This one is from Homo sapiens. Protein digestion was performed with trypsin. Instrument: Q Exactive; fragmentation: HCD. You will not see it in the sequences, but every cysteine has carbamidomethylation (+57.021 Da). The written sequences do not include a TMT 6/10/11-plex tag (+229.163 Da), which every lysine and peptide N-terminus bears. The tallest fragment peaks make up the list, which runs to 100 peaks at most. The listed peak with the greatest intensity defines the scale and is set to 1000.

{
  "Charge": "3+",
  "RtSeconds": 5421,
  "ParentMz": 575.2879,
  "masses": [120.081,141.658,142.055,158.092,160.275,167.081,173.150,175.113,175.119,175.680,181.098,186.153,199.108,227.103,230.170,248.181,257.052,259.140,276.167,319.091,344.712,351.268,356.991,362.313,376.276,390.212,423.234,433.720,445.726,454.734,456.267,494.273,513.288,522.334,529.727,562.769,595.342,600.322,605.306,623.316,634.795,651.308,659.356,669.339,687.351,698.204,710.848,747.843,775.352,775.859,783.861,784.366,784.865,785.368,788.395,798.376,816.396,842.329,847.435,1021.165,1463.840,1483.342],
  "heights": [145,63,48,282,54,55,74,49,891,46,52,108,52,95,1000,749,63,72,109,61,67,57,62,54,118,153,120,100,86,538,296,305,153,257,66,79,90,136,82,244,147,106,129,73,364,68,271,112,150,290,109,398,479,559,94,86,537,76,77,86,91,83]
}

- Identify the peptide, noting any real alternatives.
  PEGSSEEREAFTR, confident

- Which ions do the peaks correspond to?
  y1 (175.119), y2 (276.167), y3 (423.234), y4 (494.273), y5 (623.316), y6²⁺ (390.212), y7²⁺ (454.734), y9²⁺ (562.769), y11²⁺ (634.795), b2 (456.267), b3 (513.288), b4 (600.322), b5 (687.351), b6 (816.396), b10²⁺ (651.308), y1-NH3 (158.092), y2-NH3 (259.140), y5-H2O (605.306), y7-H2O²⁺ (445.726), b5-H2O (669.339), a5 (659.356), a6 (788.395), imm F (120.081), tag ion (230.170)

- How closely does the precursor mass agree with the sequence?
  Theoretical m/z = 575.2865, thus error = +2.5 ppm.

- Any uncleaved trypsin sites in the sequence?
  The enzyme failed to cut after R8, giving a count of 1.

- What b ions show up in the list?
  b2, b3, b4, b5, b6 and b10.

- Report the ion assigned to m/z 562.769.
  m/z 562.769 is assigned as y9²⁺, that is, the last 9 residues (SEEREAFTR), charge 2+.